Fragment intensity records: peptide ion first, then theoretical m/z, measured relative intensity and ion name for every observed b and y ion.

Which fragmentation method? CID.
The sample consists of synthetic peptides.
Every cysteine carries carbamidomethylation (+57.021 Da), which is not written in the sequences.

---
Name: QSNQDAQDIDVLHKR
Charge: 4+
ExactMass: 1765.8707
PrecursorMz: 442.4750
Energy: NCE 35
mz: [175.119, 326.716, 330.141, 332.526, 375.212, 384.230, 398.891, 458.199, 498.285, 553.357, 562.315, 573.226, 597.833, 644.263, 655.347]
relInt: [100, 700, 100, 300, 1700, 800, 800, 400, 10000, 800, 5098, 2000, 1300, 700, 400]
annotation: ["y1", "y5 2+", "b3", "y8 3+", "y9 3+", "y6 2+", "y10 3+", "b4", "y8 2+", "y4", "y9 2+", "b5", "y10 2+", "b6", "y11 2+"]

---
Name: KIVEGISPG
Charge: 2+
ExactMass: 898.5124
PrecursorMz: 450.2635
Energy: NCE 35
mz: [173.092, 242.186, 260.124, 341.255, 412.747, 430.230, 470.297, 559.272, 640.403, 658.341, 727.435]
relInt: [3401, 200, 7798, 600, 500, 500, 600, 700, 10000, 100, 5400]
annotation: ["y2", "b2", "y3", "b3", "b8 2+", "y5", "b4", "y6", "b6", "y7", "b7"]

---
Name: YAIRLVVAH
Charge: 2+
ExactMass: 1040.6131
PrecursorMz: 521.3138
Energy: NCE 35
mz: [156.077, 227.114, 235.108, 326.182, 404.264, 408.261, 425.251, 439.782, 443.779, 504.293, 538.335, 617.377, 694.436, 716.445, 807.520, 815.514, 886.551]
relInt: [1700, 1400, 200, 800, 300, 200, 200, 700, 200, 600, 200, 300, 400, 1801, 300, 3701, 10000]
annotation: ["y1", "y2", "b2", "y3", "y7 2+", "b7 2+", "y4", "y8 2+", "b8 2+", "b4", "y5", "b5", "y6", "b6", "y7", "b7", "b8"]

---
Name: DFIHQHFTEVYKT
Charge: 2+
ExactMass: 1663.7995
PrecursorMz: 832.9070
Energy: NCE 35
mz: [248.160, 263.103, 370.695, 376.187, 411.224, 463.219, 510.292, 512.759, 513.246, 576.788, 578.265, 627.799, 639.335, 641.304, 645.317, 701.859, 709.330, 740.383, 773.378, 775.394, 778.363, 887.451, 925.432, 1024.510, 1026.479, 1152.568, 1155.522, 1254.590, 1289.627, 1417.654]
relInt: [649, 260, 130, 260, 1428, 260, 1039, 260, 5972, 130, 4805, 9868, 649, 2727, 4546, 1818, 5713, 1559, 7012, 6104, 2338, 1948, 2338, 4155, 1299, 2208, 3896, 10000, 1299, 6362]
annotation: ["y2", "b2", "y6 2+", "b3", "y3", "b7 2+", "y4", "y8 2+", "b4", "y9 2+", "b9 2+", "b10 2+", "y5", "b5", "y10 2+", "y11 2+", "b11 2+", "y6", "b12 2+", "y12 2+", "b6", "y7", "b7", "y8", "b8", "y9", "b9", "b10", "y10", "b11"]

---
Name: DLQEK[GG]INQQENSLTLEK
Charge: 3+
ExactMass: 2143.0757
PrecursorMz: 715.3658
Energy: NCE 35
mz: [229.118, 245.647, 276.155, 357.177, 389.239, 402.727, 467.248, 478.246, 486.219, 490.287, 531.277, 542.275, 595.307, 603.371, 606.304, 652.328, 670.826, 690.403, 728.357, 771.363, 804.446, 827.905, 829.939, 841.441, 878.429, 894.460, 933.489, 934.971, 955.484, 958.490, 999.492, 1061.547, 1083.543, 1189.606, 1211.601, 1303.649, 1340.644]
relInt: [800, 100, 800, 1300, 1100, 200, 700, 200, 1899, 3000, 2100, 1100, 3501, 1801, 1600, 10000, 1700, 2400, 3799, 1300, 5298, 900, 7402, 6802, 1000, 8501, 5200, 1700, 1400, 10000, 600, 2800, 1000, 300, 100, 200, 100]
annotation: ["b2", "y4 2+", "y2", "b3", "y3", "y7 2+", "y8 2+", "b7 2+", "b4", "y4", "y9 2+", "b8 2+", "y10 2+", "y5", "b9 2+", "y11 2+", "b10 2+", "y6", "b5", "b12 2+", "y7", "b13 2+", "y13 2+", "b6", "b14 2+", "y14 2+", "y8", "b15 2+", "b7", "y15 2+", "b16 2+", "y9", "b8", "y10", "b9", "y11", "b10"]

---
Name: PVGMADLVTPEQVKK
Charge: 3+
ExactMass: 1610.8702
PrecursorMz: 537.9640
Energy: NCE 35
mz: [197.128, 254.150, 275.208, 364.719, 385.190, 415.243, 456.228, 464.777, 502.335, 521.319, 571.254, 578.832, 614.351, 631.377, 679.871, 684.339, 708.382, 728.430, 757.916, 783.407, 829.478, 884.455, 928.546]
relInt: [500, 100, 100, 1300, 100, 1000, 400, 300, 200, 1300, 900, 100, 500, 200, 100, 1500, 10000, 2500, 1700, 900, 1600, 200, 200]
annotation: ["b2", "b3", "y2", "y6 2+", "b4", "y7 2+", "b5", "y8 2+", "y4", "y9 2+", "b6", "y10 2+", "y11 2+", "y5", "y12 2+", "b7", "y13 2+", "y6", "y14 2+", "b8", "y7", "b9", "y8"]

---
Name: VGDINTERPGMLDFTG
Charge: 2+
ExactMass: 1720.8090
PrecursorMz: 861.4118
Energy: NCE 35
mz: [272.124, 324.155, 385.208, 439.182, 497.245, 499.251, 552.266, 585.782, 600.299, 612.290, 642.324, 669.311, 683.307, 699.838, 725.853, 729.341, 740.328, 773.372, 783.367, 811.878, 823.896, 837.381, 885.442, 982.495, 993.482, 1039.517, 1122.525, 1170.557, 1223.573, 1283.641, 1337.615, 1398.668, 1450.699, 1545.737]
relInt: [400, 300, 400, 300, 100, 500, 700, 400, 300, 200, 700, 300, 200, 3501, 900, 1000, 200, 7900, 400, 500, 10000, 8799, 9600, 100, 3201, 400, 1600, 2400, 1899, 2200, 2200, 1500, 100, 200]
annotation: ["b3", "y3", "b4", "y4", "y9 2+", "b5", "y5", "b11 2+", "b6", "y11 2+", "b12 2+", "y12 2+", "y6", "b13 2+", "y13 2+", "b7", "y7", "b14 2+", "y14 2+", "y15 2+", "b15 2+", "y8", "b8", "b9", "y9", "b10", "y10", "b11", "y11", "b12", "y12", "b13", "y13", "b14"]

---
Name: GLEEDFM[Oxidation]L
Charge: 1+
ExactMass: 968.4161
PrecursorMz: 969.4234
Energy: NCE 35
mz: [279.137, 426.206, 429.198, 541.233, 544.225, 670.275, 691.293, 799.318, 838.329]
relInt: [100, 1000, 300, 500, 700, 900, 6899, 1400, 10000]
annotation: ["y2", "y3", "b4", "y4", "b5", "y5", "b6", "y6", "b7"]

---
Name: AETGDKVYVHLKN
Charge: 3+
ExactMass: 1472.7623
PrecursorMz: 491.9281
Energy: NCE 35
mz: [201.087, 256.153, 261.156, 302.135, 305.687, 351.177, 359.156, 374.240, 387.219, 432.709, 436.753, 474.183, 482.243, 500.801, 511.299, 550.772, 558.314, 586.825, 602.278, 607.314, 610.367, 637.349, 671.362, 701.346, 773.430, 864.410, 872.499, 963.478]
relInt: [1975, 1357, 370, 370, 247, 123, 123, 741, 617, 864, 617, 4814, 2715, 1357, 1357, 1482, 741, 3579, 617, 1357, 1235, 10000, 2469, 1357, 617, 617, 247, 370]
annotation: ["b2", "y4 2+", "y2", "b3", "y5 2+", "b7 2+", "b4", "y3", "y6 2+", "b8 2+", "y7 2+", "b5", "b9 2+", "y8 2+", "y4", "b10 2+", "y9 2+", "y10 2+", "b6", "b11 2+", "y5", "y11 2+", "b12 2+", "b7", "y6", "b8", "y7", "b9"]

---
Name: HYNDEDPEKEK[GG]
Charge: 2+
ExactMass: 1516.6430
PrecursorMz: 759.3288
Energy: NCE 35
mz: [261.156, 301.130, 372.698, 390.198, 430.211, 518.293, 530.199, 552.246, 629.255, 659.242, 690.799, 744.389, 774.269, 859.416, 988.458, 1000.364, 1103.485, 1128.459, 1217.528, 1257.502, 1380.591]
relInt: [200, 2200, 400, 1200, 500, 3201, 1899, 500, 1801, 1500, 1500, 10000, 9600, 2700, 1100, 700, 900, 500, 1000, 300, 100]
annotation: ["y1", "b2", "y5 2+", "y2", "y6 2+", "y3", "b4", "y8 2+", "b10 2+", "b5", "y10 2+", "y5", "b6", "y6", "y7", "b8", "y8", "b9", "y9", "b10", "y10"]

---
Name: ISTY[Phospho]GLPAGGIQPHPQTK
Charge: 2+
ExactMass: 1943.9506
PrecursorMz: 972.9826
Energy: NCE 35
mz: [473.272, 545.201, 567.307, 602.222, 610.331, 615.833, 707.383, 715.306, 812.359, 822.401, 835.442, 849.406, 872.925, 883.396, 899.930, 916.441, 940.418, 948.526, 997.439, 1005.548, 1062.569, 1110.523, 1133.606, 1230.659, 1238.582, 1343.743, 1400.765, 1472.693]
relInt: [1801, 200, 600, 500, 200, 400, 2700, 1000, 100, 500, 600, 200, 700, 500, 300, 500, 400, 300, 100, 800, 1600, 800, 500, 10000, 1200, 400, 700, 1500]
annotation: ["y4", "b4", "y11 2+", "b5", "y5", "y12 2+", "y6", "b6", "b7", "y15 2+", "y7", "b16 2+", "y16 2+", "b8", "b17 2+", "y17 2+", "b9", "y8", "b10", "y9", "y10", "b11", "y11", "y12", "b12", "y13", "y14", "b14"]

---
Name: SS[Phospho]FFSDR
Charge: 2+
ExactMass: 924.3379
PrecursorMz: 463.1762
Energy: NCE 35
mz: [175.119, 255.038, 262.627, 290.146, 336.161, 377.178, 402.106, 419.660, 524.246, 549.174, 636.207, 671.315, 751.233, 838.313]
relInt: [3000, 3501, 1100, 2200, 3501, 9399, 1600, 1100, 10000, 3101, 500, 7798, 800, 100]
annotation: ["y1", "b2", "y4 2+", "y2", "y5 2+", "y3", "b3", "y6 2+", "y4", "b4", "b5", "y5", "b6", "y6"]

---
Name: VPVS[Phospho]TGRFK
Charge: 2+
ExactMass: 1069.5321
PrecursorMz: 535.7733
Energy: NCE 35
mz: [197.128, 254.156, 294.181, 296.197, 388.179, 389.186, 437.713, 450.282, 463.195, 486.239, 507.304, 608.352, 775.350, 777.365, 874.418, 924.434]
relInt: [500, 100, 200, 500, 200, 1100, 3701, 1600, 300, 10000, 2700, 500, 700, 400, 300, 300]
annotation: ["b2", "y4 2+", "y2", "b3", "y6 2+", "b7 2+", "y7 2+", "y3", "b4", "y8 2+", "y4", "y5", "y6", "b7", "y7", "b8"]